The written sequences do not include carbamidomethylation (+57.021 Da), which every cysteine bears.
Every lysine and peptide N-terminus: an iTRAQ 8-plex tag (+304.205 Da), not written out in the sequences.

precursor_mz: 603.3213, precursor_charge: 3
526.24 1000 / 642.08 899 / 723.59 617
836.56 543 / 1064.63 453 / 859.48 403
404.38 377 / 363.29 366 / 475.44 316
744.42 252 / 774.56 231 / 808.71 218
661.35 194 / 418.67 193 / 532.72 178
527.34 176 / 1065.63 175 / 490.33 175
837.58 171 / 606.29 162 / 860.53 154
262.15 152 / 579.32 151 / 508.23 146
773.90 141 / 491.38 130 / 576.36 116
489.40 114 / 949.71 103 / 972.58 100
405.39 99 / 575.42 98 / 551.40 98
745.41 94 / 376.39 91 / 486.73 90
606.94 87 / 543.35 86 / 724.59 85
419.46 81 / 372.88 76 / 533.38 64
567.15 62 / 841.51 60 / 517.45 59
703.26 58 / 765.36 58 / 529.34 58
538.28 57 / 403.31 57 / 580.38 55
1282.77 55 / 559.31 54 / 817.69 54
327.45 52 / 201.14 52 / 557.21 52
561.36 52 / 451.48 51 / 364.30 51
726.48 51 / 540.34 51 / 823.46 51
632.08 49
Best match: VFGDILDFAYTSR
How sure: 0.99
Alternatives: none in contention
PTMs: only the fixed ones; Molecular formula: C77[13C]7H126N19[15N]O24; Calculated mass: 1806.9459 Da; Precursor mass error: -2.1 ppm; Explained intensity: 77%; Measured neutral mass: 1806.942 Da
Explained peaks: 262.15 is y(2), 363.29 is y(3), 526.24 is y(4), 744.42 is y(6), 372.88 is y(6)++, 859.48 is y(7), 972.58 is y(8), 486.73 is y(8)++, 543.35 is y(9)++, 404.38 is b(1), 551.40 is b(2), 836.56 is b(5), 949.71 is b(6), 475.44 is b(6)++, 1064.63 is b(7), 532.72 is b(7)++, 606.29 is b(8)++, 1282.77 is b(9), 642.08 is b(9)++, 723.59 is b(10)++, 773.90 is b(11)++, 817.69 is b(12)++, 508.23 is y(4)-H2O, 579.32 is y(5)-H2O, 726.48 is y(6)-H2O, 841.51 is y(7)-H2O, 808.71 is b(12)-H2O++, 376.39 is a(1), 364.30 is y(3) isotope, 405.39 is b(1) isotope, 527.34 is y(4) isotope, 745.41 is y(6) isotope, 837.58 is b(5) isotope, 860.53 is y(7) isotope, 1065.63 is b(7) isotope

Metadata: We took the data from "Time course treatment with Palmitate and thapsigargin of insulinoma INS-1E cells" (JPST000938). The specimen is from Rattus rattus. Sample conditions: material: INS-1E insulinoma cells; strain: INS-1E. Peptides were generated by digestion with trypsin. Spectra from LTQ Orbitrap Velos, fragmentation method CID. Fragment masses are of low resolution, good to about 0.5 m/z.